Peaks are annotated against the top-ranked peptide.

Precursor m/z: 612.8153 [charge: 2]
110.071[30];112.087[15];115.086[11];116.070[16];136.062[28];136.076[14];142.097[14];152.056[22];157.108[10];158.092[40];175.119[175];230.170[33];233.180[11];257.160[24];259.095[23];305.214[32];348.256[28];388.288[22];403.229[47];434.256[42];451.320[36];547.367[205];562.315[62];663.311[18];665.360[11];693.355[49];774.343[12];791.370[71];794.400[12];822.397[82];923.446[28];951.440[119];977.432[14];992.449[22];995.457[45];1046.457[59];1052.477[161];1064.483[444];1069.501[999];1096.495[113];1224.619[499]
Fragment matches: y1 = 175.119 | y3 = 403.229 | y5 = 663.311 | y6 = 791.370 | b1 = 434.256 | b2 = 562.315 | b3 = 693.355 | b4 = 822.397 | b5 = 951.440 | y1-H2O = 157.108 | y1-NH3 = 158.092 | y2-NH3 = 257.160 | y6-NH3 = 774.343 | a3 = 665.360 | a4 = 794.400 | a5 = 923.446 | prec = 1224.619 | R-NH3 immonium = 112.087 | cleaved tag = 305.214
ID: (+304.21)-EQMEEVR (secure)
Mods: a TMTpro tag on the N-terminus
Monoisotopic mass: 1223.6141 Da
Error: +1.6 ppm
Intensity explained: 36%
Cleavages seen: 6 of 6
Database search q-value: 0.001
Observed mass: 1223.616 Da

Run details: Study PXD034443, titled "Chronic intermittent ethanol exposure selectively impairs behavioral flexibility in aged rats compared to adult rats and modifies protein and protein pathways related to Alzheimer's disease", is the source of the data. The analysed material came from Rattus norvegicus. Recorded for this sample: material: hippocampus; time: aged (70 weeks old at start); extract: phosphopeptide enrichment; tmt mix: ethanol gavage and water gavage rats; fraction: 11. Digestion enzyme: trypsin. Spectrometer: Q Exactive HF.